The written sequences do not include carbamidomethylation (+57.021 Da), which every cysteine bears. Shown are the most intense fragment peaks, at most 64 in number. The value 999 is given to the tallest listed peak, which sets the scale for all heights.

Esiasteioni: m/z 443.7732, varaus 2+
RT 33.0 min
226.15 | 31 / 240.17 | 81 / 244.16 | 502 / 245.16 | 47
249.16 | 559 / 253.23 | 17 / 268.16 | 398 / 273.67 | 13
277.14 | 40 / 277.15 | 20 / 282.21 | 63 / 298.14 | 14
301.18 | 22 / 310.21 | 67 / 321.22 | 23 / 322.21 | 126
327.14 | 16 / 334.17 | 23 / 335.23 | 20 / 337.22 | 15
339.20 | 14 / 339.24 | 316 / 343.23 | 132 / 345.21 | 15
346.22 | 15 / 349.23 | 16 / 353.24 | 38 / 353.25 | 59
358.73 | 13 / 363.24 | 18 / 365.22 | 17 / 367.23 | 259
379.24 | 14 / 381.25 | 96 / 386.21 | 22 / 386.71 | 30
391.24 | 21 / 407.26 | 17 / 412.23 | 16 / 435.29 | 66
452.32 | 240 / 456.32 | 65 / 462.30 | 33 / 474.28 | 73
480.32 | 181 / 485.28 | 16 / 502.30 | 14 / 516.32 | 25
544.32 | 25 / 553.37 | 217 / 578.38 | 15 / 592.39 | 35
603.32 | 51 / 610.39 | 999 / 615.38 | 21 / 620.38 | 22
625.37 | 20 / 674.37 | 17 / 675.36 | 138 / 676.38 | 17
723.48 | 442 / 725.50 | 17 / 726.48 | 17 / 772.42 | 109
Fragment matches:
y2: 244.16
y3: 343.23
y4: 456.32
y5: 553.37
y6: 610.39
y7: 723.48
b2: 277.15
b3: 334.17
b5: 544.32
y2-H2O: 226.15
b6-H2O: 625.37
a2: 249.16
a5: 516.32
internal LGP: 268.16
internal PLV: 310.21
internal GPLV: 367.23
internal LGPL: 381.25
Putative IDs: {"YLGPLVPK": 0.99}
Chemical formula: C44H71N9O10 | Taxon: Caulobacter vibrioides | Order not shown by the fragments: P7-K8

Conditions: Species of origin: Caulobacter vibrioides NA1000. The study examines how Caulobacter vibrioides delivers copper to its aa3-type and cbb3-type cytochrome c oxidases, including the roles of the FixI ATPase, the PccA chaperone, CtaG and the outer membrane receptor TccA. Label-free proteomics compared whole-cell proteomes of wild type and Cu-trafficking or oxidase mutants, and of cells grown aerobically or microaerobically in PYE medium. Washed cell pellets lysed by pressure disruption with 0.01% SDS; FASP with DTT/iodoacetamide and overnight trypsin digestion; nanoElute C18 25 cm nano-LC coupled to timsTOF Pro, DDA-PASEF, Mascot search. Sample details: strain: NA1000; material: whole cells. Enzyme used for proteolysis: trypsin. MS/MS acquired on timsTOF Pro.